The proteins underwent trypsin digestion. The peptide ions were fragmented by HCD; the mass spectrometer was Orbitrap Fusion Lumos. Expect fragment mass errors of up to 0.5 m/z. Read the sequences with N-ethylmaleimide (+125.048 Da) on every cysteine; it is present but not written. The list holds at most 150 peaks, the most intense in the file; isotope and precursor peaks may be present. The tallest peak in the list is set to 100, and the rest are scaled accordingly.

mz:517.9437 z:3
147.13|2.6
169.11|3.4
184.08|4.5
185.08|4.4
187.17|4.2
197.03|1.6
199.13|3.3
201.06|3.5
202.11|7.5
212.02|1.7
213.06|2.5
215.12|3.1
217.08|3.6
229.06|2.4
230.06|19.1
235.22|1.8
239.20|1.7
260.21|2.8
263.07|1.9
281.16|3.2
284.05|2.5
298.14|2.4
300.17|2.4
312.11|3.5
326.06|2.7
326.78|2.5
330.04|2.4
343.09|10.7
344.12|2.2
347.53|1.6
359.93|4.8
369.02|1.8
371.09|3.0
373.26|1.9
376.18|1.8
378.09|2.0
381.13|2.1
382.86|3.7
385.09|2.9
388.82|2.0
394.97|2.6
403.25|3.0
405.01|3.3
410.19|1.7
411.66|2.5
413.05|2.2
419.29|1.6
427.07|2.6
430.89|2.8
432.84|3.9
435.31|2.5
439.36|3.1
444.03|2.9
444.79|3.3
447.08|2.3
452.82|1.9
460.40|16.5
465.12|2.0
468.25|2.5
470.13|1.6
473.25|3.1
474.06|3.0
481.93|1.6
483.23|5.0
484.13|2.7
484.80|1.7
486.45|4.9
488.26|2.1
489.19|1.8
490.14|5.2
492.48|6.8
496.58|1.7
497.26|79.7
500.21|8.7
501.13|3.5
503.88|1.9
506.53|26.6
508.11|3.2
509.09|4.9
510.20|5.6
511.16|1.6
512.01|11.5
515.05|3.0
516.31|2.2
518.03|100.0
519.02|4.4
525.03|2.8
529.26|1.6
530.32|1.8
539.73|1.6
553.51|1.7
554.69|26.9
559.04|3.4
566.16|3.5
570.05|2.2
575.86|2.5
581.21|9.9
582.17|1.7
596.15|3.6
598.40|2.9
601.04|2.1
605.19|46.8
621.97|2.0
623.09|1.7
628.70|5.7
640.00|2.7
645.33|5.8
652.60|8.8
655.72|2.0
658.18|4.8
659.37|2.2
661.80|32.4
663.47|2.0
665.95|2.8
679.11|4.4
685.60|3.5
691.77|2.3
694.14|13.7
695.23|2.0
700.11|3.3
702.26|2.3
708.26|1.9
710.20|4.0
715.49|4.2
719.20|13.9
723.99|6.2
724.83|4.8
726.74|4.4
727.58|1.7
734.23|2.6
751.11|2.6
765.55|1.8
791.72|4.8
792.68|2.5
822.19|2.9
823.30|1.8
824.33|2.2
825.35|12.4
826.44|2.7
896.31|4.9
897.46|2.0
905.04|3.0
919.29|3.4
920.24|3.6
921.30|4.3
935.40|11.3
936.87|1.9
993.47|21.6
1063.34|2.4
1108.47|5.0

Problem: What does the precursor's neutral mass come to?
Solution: Take the m/z, subtract 1.00728, multiply what remains by 3, and you get 1550.809 Da.

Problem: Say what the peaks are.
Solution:
  510.20 y4
  581.21 y5 +A
  825.35 y7 +ML
  993.47 y9 +PA
  497.26 y9(2+)
  1108.47 y10 +D
  554.69 y10(2+)
  605.19 y11(2+) +T
  661.80 y12(2+) +L
  719.20 y13(2+) +D
  230.06 b2 +ND
  343.09 b3 +L
  444.03 b4 +T
  559.04 b5 +D
  694.14 b13-18(2+) or y6
  512.01 precursor-18(3+)
  511.16 y4 iso1
  582.17 y5 iso1
  826.44 y7 iso1

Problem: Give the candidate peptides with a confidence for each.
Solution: NDLTDPAMLAHLLK 99%

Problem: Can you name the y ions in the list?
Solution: y4, y5, y7, y9, y10, y11, y12 and y13.